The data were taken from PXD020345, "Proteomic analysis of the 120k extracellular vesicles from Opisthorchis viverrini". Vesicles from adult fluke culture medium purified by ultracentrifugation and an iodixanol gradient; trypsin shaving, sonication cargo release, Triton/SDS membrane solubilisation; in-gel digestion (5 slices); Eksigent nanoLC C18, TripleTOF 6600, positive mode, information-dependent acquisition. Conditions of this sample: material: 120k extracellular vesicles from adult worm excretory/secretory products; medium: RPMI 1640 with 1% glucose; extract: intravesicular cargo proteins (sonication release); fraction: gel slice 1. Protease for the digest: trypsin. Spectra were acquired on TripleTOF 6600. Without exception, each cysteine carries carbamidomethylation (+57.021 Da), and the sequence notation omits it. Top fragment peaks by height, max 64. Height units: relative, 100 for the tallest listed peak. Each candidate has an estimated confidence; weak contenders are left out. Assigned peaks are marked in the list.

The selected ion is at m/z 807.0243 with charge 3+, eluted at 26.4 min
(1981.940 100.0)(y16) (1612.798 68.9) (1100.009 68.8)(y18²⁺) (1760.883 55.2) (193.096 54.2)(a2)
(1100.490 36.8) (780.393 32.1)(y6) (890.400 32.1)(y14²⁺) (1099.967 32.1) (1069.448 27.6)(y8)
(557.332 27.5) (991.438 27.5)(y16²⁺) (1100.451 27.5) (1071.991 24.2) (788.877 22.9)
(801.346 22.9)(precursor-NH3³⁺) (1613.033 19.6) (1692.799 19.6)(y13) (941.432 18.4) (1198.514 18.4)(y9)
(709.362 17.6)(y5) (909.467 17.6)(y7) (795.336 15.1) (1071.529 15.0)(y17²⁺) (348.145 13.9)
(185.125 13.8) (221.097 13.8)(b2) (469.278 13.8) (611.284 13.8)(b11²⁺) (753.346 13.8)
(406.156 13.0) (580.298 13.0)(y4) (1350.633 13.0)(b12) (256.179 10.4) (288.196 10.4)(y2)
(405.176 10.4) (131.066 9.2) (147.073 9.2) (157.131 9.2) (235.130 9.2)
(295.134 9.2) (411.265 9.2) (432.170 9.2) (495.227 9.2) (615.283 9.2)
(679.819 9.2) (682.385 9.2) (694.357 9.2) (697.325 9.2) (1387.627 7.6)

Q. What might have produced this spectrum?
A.
* GYGCTTSRPQLECEAEEYLR	0.99